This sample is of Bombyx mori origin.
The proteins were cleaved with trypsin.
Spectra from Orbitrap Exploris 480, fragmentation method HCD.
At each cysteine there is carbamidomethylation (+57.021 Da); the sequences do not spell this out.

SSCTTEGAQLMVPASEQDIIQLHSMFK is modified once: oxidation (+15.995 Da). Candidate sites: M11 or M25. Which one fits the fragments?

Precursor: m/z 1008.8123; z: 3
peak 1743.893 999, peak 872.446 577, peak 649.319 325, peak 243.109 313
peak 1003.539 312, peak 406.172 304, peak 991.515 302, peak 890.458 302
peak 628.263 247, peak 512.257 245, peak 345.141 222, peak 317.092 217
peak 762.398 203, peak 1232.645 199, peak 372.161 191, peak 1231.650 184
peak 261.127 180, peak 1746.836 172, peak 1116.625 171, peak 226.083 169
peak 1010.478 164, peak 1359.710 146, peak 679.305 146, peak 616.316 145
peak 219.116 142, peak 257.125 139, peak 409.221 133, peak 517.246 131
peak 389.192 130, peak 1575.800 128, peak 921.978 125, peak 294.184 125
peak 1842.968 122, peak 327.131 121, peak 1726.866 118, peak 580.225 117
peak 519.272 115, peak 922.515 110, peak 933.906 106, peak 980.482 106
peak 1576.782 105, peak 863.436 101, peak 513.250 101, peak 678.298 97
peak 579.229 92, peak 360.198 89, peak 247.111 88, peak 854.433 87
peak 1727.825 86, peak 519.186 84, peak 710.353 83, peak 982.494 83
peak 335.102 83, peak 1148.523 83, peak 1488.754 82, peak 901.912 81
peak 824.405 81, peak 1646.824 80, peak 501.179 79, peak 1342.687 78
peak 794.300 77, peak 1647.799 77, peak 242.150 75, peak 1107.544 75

The site that agrees with y5 at 649.319, y15++ at 872.446 and y15 at 1743.893 is M11 and not M25. Modification site M11, peptide SSCTTEGAQLM[Oxidation]VPASEQDIIQLHSMFK.

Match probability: 0.99
Peak annotations: {"219.116": "internal M[Oxidation]V-CO", "242.150": "internal QL", "247.111": "internal M[Oxidation]V", "257.125": "internal GAQ", "261.127": "internal LM[Oxidation]", "294.184": "y2", "317.092": "b3-H2O", "327.131": "internal SEQ-H2O", "335.102": "b3", "345.141": "internal SEQ", "360.198": "internal LM[Oxidation]V", "512.257": "y4", "519.186": "b5-H2O", "628.263": "internal PASEQD", "649.319": "y5", "762.398": "y6", "794.300": "b8", "863.436": "y15-H2O++", "872.446": "y15++", "890.458": "y7", "921.978": "y16++", "1003.539": "y8", "1107.544": "y19-NH3++", "1116.625": "y9", "1231.650": "y10", "1232.645": "y10 iso1", "1342.687": "y11-NH3", "1359.710": "y11", "1488.754": "y12", "1575.800": "y13", "1646.824": "y14", "1726.866": "y15-NH3", "1743.893": "y15", "1842.968": "y16"}